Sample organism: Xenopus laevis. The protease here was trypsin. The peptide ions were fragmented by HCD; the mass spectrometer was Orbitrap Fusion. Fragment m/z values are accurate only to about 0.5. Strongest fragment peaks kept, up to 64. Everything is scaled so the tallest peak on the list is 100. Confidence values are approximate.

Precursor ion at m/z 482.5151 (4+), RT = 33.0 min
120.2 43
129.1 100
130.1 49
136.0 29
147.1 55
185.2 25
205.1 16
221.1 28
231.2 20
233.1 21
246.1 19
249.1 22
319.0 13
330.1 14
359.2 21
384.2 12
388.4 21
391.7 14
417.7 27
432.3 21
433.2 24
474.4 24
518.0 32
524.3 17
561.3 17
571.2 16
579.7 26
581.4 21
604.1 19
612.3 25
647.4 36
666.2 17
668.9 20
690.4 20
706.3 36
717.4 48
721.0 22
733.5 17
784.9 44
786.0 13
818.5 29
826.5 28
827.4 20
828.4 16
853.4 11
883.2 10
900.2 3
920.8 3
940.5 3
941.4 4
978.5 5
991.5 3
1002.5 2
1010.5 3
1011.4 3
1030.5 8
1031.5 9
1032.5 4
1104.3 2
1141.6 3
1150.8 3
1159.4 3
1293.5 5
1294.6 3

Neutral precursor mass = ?
1926.031 Da, from (m/z − 1.00728) × 4.

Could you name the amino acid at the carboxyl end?
That is lysine (K).

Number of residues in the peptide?
Residues: 17.

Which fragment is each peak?
120.2 = imm. F, 129.1 = y1-18, 147.1 = y1, 246.1 = y2, 359.2 = y3, 474.4 = y4, 561.3 = y5, 579.7 = b10^2, 612.3 = y11^2, 668.9 = y12^2, 733.5 = y13^2, 784.9 = b14^2, 826.5 = y15^2, 900.2 = y16^2, 1010.5 = y9, 1030.5 = b9, 1141.6 = b10-17

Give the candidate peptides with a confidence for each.
KFGEEIGRLQHASDLVK
Reliability: high, 99%

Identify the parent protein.
Programmed cell death 6-interacting protein (pdcd6ip, Q9W6C5), residues 268 to 284; number of other genes with the same peptide: 1.